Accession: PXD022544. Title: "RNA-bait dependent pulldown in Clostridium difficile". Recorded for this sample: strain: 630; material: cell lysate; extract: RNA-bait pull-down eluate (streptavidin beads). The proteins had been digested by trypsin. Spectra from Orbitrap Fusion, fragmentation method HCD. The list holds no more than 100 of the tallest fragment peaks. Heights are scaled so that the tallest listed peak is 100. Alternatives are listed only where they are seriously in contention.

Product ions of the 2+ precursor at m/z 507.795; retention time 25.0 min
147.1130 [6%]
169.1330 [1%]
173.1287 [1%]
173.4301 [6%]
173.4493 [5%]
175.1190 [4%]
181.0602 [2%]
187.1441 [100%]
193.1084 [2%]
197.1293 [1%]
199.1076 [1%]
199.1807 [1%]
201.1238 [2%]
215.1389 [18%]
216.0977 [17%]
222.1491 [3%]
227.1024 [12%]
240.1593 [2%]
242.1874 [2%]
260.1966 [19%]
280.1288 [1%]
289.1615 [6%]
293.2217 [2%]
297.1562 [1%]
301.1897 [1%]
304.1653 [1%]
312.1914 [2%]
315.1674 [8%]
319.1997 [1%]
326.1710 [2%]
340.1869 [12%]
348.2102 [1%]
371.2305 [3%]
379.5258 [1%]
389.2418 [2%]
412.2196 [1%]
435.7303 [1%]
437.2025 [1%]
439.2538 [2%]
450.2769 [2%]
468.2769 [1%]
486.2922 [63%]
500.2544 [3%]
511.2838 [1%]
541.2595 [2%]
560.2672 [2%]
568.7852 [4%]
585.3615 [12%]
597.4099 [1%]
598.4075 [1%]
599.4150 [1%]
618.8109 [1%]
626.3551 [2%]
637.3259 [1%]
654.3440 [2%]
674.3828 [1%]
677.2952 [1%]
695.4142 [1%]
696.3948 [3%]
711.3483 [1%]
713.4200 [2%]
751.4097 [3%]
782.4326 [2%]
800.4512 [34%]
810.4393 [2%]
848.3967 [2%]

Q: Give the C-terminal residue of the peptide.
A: Lysine, K.

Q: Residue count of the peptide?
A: Length: 9 residues.

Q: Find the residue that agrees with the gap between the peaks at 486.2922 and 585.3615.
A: Subtraction gives 99.0693, which matches the residue mass of valine (V) (99.0684).

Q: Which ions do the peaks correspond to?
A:
ion	m/z
y1	147.1130
y2	260.1966
y3	389.2418
y4	486.2922
y5	585.3615
y6	713.4200
y7	800.4512
b2	215.1389
b6	626.3551
y2-18	242.1874
y3-18	371.2305
y6-18	695.4142
y6-17	696.3948
y6-18^2	348.2102
b2-18	197.1293
b4-18	412.2196
b5-18	511.2838
a2	187.1441
internal LS-28	173.1287
internal PE-28	199.1076
internal LS	201.1238
internal SQ	216.0977
internal PE	227.1024
internal SQV-18	297.1562
internal SQV	315.1674
internal VPE	326.1710
internal PEI	340.1869
internal VPEI	439.2538

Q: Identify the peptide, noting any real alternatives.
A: TLSQVPEIK (confident, 99%)

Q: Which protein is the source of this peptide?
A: Transcriptional regulator, SorC family (cggR, Q181U1), residues 217 to 225.

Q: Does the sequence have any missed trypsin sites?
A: No.

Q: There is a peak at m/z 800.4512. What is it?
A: Ion: y7. m/z: 800.4512. Corresponds to the last 7 residues (SQVPEIK), charge 1+.